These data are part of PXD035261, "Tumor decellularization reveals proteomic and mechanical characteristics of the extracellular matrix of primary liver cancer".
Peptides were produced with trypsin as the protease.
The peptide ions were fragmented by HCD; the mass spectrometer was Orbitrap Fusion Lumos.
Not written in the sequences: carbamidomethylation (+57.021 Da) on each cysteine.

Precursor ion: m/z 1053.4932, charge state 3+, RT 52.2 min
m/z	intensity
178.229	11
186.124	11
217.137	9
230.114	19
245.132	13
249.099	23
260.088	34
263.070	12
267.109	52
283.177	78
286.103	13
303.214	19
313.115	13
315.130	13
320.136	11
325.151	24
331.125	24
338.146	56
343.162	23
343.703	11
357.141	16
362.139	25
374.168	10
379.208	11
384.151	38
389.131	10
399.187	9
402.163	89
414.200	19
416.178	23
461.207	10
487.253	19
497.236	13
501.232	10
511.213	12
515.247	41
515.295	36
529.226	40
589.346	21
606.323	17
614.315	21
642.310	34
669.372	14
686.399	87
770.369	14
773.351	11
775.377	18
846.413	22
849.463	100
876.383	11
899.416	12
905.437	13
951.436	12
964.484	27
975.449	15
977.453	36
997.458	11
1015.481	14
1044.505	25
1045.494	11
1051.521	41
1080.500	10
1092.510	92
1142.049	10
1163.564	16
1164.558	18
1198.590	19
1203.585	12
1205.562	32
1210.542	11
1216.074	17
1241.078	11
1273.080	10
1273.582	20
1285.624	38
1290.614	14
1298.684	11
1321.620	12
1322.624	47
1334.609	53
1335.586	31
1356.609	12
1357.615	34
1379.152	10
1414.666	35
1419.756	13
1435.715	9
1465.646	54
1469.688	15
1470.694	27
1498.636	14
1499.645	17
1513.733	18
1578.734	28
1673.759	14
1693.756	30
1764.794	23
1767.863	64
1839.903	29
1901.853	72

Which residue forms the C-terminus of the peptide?
It is phenylalanine (F).

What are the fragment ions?
186.124 is internal-GK | 260.088 is b3 | 263.070 is internal-DM[Oxidation] | 283.177 is internal-PGK | 313.115 is b4-H2O | 315.130 is internal-GDAA | 331.125 is b4 | 343.703 is y6²⁺ | 362.139 is internal-VDM[Oxidation] | 374.168 is a5 | 379.208 is y3 | 384.151 is b5-H2O | 389.131 is internal-PMC | 402.163 is b5 | 461.207 is internal-VDM[Oxidation]V | 487.253 is a6 | 497.236 is b6-H2O | 515.247 is b6 | 589.346 is y5 | 614.315 is b7 | 669.372 is y6-NH3 | 686.399 is y6 | 849.463 is y7 | 876.383 is b9 | 951.436 is y16²⁺ | 964.484 is y8 | 975.449 is b10 | 1015.481 is y17²⁺ | 1051.521 is y9 | 1092.510 is y19²⁺ | 1142.049 is y20²⁺ | 1198.590 is y10 | 1241.078 is y22-CH4SO²⁺ | 1273.080 is y22²⁺ | 1273.582 is y22²⁺ iso1 | 1285.624 is y11 | 1290.614 is y23-CH4SO²⁺ | 1322.624 is y23²⁺ | 1379.152 is y24²⁺ | 1414.666 is y12 | 1513.733 is y13 | 1673.759 is y14 | 1901.853 is y16

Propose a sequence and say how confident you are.
SGDAAIVDM[Oxidation]VPGKPMCVESFSDYPPLGRF [99%]